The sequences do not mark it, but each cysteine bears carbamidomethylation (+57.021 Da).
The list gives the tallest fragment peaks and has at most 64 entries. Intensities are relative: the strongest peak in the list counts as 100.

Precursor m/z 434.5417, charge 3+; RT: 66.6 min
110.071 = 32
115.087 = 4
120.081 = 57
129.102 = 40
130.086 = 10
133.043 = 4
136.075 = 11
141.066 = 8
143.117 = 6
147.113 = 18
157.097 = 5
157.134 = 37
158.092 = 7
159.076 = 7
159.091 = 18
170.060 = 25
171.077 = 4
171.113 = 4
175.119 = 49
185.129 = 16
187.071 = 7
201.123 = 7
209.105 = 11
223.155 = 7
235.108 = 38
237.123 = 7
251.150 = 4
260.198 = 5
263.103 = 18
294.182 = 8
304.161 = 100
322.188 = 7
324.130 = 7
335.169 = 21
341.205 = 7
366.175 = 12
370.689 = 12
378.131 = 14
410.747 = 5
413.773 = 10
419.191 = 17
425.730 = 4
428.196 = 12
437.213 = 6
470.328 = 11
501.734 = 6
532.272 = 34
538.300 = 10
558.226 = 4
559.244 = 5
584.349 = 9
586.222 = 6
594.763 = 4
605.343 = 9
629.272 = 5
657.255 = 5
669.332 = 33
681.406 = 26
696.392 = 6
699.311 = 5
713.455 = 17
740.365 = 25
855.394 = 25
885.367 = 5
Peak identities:
- 175.12: y1
- 304.16: y2
- 419.19: y3
- 532.27: y4
- 669.33: y5
- 335.17: y5^2
- 740.37: y6
- 370.69: y6^2
- 855.39: y7
- 428.20: y7^2
- 501.73: y8^2
- 171.11: b2
- 158.09: y1-NH3
- 143.12: a2
- 159.08: int. DA-CO
- 187.07: int. DA
- 209.11: int. AH
- 223.16: int. HI-CO
- 235.11: int. FD-CO
- 251.15: int. HI
- 263.10: int. FD
- 322.19: int. AHI
- 324.13: int. DAH
- 366.18: int. HID
- 437.21: int. DAHI
- 110.07: imm H
- 120.08: imm F
Interpretation: VAEFDAHIDER
Probability: 99%
Modifications: none; Molecular formula: C56H84N16O20; Matched intensity: 59%; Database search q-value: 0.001; Neutral mass: 1300.603 Da; Peptide ends: one end was not made by the enzyme; Stretches of unproven order: V1-A2

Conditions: The origin of the sample is Dreissena rostriformis bugensis. The proteins had been digested by trypsin. MS used: Q Exactive HF-X.